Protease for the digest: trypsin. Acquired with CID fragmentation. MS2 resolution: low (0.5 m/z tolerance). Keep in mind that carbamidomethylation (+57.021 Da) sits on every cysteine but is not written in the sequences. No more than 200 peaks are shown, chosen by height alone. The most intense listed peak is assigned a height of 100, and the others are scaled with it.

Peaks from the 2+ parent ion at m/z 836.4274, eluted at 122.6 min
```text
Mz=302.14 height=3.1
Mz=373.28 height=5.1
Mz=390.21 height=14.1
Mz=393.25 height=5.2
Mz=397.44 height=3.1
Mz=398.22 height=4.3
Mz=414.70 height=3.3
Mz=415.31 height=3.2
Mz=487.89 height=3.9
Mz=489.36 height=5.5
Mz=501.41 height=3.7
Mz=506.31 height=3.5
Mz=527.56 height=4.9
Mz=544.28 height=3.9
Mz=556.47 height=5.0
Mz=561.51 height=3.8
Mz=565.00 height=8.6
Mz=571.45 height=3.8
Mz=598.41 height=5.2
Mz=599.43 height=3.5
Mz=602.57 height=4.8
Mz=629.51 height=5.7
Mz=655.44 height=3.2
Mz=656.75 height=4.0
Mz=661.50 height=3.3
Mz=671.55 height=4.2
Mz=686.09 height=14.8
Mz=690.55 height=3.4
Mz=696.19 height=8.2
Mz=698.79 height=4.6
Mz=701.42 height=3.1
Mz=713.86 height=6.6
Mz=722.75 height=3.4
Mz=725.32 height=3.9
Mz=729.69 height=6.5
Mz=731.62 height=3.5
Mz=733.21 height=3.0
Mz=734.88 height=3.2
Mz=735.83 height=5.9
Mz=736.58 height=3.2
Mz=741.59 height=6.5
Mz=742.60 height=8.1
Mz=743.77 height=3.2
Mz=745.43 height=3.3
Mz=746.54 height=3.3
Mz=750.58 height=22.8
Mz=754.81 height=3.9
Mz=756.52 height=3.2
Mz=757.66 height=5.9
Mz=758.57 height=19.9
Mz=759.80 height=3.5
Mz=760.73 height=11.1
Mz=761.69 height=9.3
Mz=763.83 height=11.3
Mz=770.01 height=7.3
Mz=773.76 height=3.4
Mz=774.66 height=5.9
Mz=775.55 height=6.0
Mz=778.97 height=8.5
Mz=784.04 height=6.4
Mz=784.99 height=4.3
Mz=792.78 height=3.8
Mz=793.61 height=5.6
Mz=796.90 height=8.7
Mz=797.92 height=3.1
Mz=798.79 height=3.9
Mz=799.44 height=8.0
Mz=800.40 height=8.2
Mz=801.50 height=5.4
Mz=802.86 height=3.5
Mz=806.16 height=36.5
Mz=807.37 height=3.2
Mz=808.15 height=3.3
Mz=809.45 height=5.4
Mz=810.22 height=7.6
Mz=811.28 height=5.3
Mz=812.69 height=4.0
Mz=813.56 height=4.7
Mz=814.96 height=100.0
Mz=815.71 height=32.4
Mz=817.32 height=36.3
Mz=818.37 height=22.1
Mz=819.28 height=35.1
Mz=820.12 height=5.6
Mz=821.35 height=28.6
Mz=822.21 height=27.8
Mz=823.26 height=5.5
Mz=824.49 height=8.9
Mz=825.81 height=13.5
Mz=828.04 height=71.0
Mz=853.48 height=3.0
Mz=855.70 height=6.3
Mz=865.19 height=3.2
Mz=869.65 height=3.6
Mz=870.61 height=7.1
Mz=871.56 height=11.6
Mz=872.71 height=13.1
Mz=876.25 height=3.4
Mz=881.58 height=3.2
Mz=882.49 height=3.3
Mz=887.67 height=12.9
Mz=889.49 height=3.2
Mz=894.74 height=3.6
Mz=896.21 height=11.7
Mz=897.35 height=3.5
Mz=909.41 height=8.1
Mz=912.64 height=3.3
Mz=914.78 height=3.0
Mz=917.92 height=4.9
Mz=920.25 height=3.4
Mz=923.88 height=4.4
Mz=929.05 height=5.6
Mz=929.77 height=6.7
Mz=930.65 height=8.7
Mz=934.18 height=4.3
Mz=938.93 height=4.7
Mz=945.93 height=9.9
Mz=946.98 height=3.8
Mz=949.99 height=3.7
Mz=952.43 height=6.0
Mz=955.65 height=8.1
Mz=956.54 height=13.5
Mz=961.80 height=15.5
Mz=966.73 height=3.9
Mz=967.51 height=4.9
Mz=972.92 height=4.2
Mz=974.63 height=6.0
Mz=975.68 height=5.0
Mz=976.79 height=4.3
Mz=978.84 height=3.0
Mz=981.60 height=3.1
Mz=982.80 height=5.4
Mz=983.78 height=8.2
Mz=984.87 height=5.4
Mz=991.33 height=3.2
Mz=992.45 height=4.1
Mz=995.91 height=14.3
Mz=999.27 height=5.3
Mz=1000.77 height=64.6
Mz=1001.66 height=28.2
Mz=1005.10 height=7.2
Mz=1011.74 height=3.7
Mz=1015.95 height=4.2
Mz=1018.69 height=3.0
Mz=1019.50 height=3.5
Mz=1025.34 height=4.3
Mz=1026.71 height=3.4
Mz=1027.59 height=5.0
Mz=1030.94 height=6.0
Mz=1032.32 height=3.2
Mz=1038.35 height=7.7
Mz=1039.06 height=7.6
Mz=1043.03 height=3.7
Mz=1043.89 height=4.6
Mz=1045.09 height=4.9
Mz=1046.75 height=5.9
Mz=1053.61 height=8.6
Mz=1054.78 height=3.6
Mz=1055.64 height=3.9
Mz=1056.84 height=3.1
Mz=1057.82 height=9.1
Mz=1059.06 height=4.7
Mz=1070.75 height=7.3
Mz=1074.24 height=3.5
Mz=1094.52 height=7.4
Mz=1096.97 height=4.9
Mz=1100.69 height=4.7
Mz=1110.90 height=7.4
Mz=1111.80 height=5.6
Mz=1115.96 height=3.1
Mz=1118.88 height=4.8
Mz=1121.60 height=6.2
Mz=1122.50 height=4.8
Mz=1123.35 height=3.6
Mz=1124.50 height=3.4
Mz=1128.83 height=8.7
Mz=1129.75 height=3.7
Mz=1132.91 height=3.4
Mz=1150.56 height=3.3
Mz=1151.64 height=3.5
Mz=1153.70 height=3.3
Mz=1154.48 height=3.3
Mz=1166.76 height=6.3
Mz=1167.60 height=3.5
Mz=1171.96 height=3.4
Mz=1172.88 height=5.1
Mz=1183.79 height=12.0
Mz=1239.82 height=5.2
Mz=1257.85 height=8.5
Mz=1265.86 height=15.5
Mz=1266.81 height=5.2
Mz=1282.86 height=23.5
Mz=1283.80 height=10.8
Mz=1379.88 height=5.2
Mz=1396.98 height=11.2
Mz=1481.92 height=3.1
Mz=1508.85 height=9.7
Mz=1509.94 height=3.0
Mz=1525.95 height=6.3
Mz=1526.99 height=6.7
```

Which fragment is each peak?
- 373.28: y3-NH3
- 390.21: y3
- 415.31: b3
- 489.36: y4
- 565.00: y9++
- 602.57: y5
- 655.44: b5-NH3
- 686.09: y11++
- 750.58: y12++
- 758.57: y6
- 869.65: y7-H2O
- 870.61: y7-NH3
- 887.67: y7
- 983.78: y8-NH3
- 984.87: y8-NH3 M+1
- 1000.77: y8
- 1001.66: y8 M+1
- 1053.61: b8-NH3
- 1054.78: b8-NH3 M+1
- 1070.75: b8
- 1128.83: y9
- 1129.75: y9 M+1
- 1166.76: b9-NH3
- 1167.60: b9-NH3 M+1
- 1183.79: b9
- 1239.82: y10-H2O
- 1257.85: y10
- 1265.86: b10-NH3
- 1266.81: b10-NH3 M+1
- 1282.86: b10
- 1283.80: b10 M+1
- 1379.88: b11-NH3
- 1396.98: b11
- 1481.92: y12-H2O
- 1508.85: b12-NH3
- 1509.94: b12-NH3 M+1
- 1525.95: b12
- 1526.99: b12 M+1

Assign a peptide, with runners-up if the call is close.
(+43.01)-EELEQIERIVNEK (high, 85%)

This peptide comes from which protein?
Alanine--tRNA ligase (alaS, O34526), residues 609 to 621.

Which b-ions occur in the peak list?
b3, b8, b9, b10, b11 and b12.